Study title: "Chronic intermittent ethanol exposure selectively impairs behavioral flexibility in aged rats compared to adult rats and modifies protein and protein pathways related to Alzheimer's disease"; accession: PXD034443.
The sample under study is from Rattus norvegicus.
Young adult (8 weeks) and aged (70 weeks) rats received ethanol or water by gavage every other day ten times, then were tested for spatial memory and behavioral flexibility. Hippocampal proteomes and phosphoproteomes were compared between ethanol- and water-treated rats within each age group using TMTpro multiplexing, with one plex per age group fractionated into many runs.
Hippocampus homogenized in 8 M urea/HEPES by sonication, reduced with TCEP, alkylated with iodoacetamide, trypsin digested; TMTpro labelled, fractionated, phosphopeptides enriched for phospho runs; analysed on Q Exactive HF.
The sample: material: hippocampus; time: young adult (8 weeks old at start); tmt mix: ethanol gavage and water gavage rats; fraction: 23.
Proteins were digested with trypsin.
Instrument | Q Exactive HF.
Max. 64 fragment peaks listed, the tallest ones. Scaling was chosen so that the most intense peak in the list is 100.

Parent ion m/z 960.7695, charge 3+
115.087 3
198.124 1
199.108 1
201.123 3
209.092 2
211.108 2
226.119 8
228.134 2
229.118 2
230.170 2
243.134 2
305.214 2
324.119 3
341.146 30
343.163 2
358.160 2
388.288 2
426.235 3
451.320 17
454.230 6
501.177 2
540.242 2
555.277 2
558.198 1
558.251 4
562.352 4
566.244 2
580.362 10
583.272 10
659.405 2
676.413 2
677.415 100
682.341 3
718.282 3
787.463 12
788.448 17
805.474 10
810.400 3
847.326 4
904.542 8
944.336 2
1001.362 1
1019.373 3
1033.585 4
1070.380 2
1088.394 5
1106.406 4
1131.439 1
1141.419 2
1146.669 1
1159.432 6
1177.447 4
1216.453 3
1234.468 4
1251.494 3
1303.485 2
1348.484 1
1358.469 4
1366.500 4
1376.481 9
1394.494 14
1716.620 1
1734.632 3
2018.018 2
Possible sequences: {"PSGTSQC(+57.02)EDGSAGC(+57.02)PQDLEVQPEK(+304.21)": "confident"}
Mods: carbamidomethylation on C7, carbamidomethylation on C14 and a TMTpro tag on K24 | Share of listed intensity explained: 88% | Bond coverage: 16 of 23 | Protein's organism: Rattus norvegicus
Peak annotations: 198.124 = internal-PQ-CO, 201.123 = internal-DL-CO, 226.119 = internal-PQ, 228.134 = internal-VQ, 229.118 = internal-DL, 243.134 = internal-LE, 305.214 = whole tag, 341.146 = internal-PQD, 343.163 = b4, 358.160 = internal-DLE, 451.320 = y1, 454.230 = internal-PQDL, 501.177 = internal-C(+57.02)PQD, 540.242 = b6-H2O, 558.251 = b6, 562.352 = y2-H2O, 580.362 = y2, 583.272 = internal-PQDLE, 659.405 = y3-H2O, 677.415 = y3, 682.341 = internal-PQDLEV, 718.282 = b7, 787.463 = y4-H2O, 788.448 = y4-NH3, 805.474 = y4, 847.326 = b8, 904.542 = y5, 944.336 = b9-H2O, 1001.362 = b10-H2O, 1019.373 = b10, 1033.585 = y6, 1088.394 = b11-H2O, 1106.406 = b11, 1146.669 = y7, 1159.432 = b12-H2O, 1177.447 = b12, 1216.453 = b13-H2O, 1234.468 = b13, 1366.500 = a14, 1376.481 = b14-H2O, 1394.494 = b14, 1716.620 = b17-H2O, 1734.632 = b17